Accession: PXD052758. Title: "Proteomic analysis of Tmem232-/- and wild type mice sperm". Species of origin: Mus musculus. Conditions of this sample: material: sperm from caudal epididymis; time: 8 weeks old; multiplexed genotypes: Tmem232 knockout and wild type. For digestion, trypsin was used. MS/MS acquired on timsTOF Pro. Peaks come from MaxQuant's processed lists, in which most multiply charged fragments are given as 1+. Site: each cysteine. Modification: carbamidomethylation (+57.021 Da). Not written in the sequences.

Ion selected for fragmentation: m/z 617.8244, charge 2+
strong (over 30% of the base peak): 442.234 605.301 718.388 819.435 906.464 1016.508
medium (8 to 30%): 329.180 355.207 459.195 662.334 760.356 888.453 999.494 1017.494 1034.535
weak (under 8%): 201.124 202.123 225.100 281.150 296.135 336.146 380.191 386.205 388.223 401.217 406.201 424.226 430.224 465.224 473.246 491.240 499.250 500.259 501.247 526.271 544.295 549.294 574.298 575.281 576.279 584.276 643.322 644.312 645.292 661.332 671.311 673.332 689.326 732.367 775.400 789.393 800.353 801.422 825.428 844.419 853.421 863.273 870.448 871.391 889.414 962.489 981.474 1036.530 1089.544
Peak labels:
- y3, 355.21
- y4, 442.23
- y5, 605.30
- y6, 718.39
- y7, 819.44
- y8, 906.46
- y9, 1034.54
- y10^2+, 574.30
- b2, 201.12
- b3, 329.18
- b9, 1017.49
- y4-H2O, 424.23
- y7-H2O, 801.42
- y7-H2O^2+, 401.22
- y8-H2O, 888.45
- y9-H2O, 1016.51
- b5-H2O, 499.25
- b7-H2O, 775.40
- b9-H2O, 999.49
- internal-SHA, 296.14
- internal-YSHA, 459.20
- internal-LYSH, 501.25
Leading candidate: SLQSTLYSHAK, very strong, 99%
Formula: C54H87N15O18; Theoretical neutral mass: 1233.6354 Da; Error: -0.9 ppm; Intensity explained: 71%; Cleavages seen: 9 of 10; From protein: Fibrous sheath-interacting protein 2 (Fsip2, A2ARZ3); Location: 1629-1639; Taxon: Mus musculus; Neutral mass: 1233.634 Da; Order not fixed by the main ion series: A10-K11